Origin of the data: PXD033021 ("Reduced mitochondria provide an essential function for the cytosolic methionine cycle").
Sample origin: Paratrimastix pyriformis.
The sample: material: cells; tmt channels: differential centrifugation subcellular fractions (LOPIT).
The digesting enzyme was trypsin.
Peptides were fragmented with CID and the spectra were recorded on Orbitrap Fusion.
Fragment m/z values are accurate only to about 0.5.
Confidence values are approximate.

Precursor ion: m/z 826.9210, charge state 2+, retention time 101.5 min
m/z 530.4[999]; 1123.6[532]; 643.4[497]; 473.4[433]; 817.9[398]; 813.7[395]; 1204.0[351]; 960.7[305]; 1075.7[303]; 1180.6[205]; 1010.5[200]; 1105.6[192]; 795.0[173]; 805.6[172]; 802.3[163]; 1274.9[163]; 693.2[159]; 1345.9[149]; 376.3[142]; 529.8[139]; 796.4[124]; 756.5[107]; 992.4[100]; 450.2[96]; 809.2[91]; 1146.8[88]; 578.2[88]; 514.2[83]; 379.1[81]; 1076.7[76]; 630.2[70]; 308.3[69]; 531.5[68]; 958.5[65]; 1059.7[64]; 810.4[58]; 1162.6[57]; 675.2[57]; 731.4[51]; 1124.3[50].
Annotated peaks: 376.3 y1 +K(tmt) | 473.4 y2 +P | 530.4 y3 +G | 643.4 y4 +L | 756.5 y5 +L | 813.7 y6 +G | 960.7 y7 +F | 1075.7 y8 +D | 1146.8 y9 +A | 1204.0 y10 +G | 1274.9 y11 +A | 1345.9 y12 +A | 308.3 b2 +C(cam)M(ox) | 379.1 b3 +A | 450.2 b4 +A | 578.2 b6 +GA | 693.2 b7 +D | 1010.5 b10 +FGL | 1123.6 b11 +L | 1180.6 b12 +G | 675.2 b7-H2O | 992.4 b10-H2O | 1105.6 b11-H2O | 1162.6 b12-H2O | 817.9 precursor-H2O^2 | 531.5 y3 iso1 | 1076.7 y8 iso1
Best candidate: C(cam)M(ox)AAGADFGLLGPK(tmt) (confident)
Formula: C69[13C]4H118N17[15N]O21S2
Monoisotopic mass: 1651.8265 Da
Mass error: +0.6 ppm
Intensity explained: 83%
Bonds covered: 12 of 13
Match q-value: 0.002
Species: Paratrimastix pyriformis
Measured neutral mass: 1651.827 Da
Order taken from the database: C1-M2